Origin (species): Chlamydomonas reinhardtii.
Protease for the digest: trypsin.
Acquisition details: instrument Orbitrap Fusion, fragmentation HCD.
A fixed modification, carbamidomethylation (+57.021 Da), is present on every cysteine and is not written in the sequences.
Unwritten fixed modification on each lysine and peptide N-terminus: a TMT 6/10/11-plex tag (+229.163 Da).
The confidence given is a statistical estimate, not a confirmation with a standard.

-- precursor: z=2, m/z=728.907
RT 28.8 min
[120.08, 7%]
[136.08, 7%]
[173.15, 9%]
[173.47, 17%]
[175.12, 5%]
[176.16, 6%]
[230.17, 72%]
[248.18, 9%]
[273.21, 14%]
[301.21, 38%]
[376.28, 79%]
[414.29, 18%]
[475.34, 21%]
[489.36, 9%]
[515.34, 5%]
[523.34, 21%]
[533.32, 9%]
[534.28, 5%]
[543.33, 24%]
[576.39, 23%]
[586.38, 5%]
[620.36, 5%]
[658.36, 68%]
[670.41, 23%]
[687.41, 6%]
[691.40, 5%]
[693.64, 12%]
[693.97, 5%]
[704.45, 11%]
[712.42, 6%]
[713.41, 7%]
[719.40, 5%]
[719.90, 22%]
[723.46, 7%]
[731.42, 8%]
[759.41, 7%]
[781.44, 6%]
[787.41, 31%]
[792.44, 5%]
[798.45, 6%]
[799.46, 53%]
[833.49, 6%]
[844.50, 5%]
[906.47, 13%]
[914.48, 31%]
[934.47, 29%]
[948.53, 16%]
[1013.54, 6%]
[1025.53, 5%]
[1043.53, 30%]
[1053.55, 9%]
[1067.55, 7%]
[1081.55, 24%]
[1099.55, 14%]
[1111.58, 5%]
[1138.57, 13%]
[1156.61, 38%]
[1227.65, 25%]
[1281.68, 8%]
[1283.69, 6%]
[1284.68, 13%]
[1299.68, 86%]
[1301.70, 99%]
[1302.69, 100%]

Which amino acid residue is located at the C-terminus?
K = lysine.

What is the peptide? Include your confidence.
ALEDEFFK
Confidence in the match: near certain, 99%

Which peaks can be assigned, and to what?
376.28 -> y(1); 523.34 -> y(2); 670.41 -> y(3); 799.46 -> y(4); 914.48 -> y(5); 1043.53 -> y(6); 1156.61 -> y(7); 301.21 -> b(1); 414.29 -> b(2); 543.33 -> b(3); 658.36 -> b(4); 787.41 -> b(5); 934.47 -> b(6); 1081.55 -> b(7); 781.44 -> y(4)-H2O; 273.21 -> a(1); 515.34 -> a(3); 759.41 -> a(5); 1053.55 -> a(7); 719.90 -> prec-H2O^2; 120.08 -> immonium F; 230.17 -> whole tag

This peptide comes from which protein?
Dynein, 70 kDa intermediate chain, flagellar outer arm (ODA6, P27766), residues 541 to 548 (other genes whose proteins hold it: 1).

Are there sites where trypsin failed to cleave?
None were missed.

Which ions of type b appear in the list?
b1, b2, b3, b4, b5, b6 and b7.

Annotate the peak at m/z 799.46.
At m/z 799.46: y(4), corresponding to the last 4 residues (EFFK), charge 1+.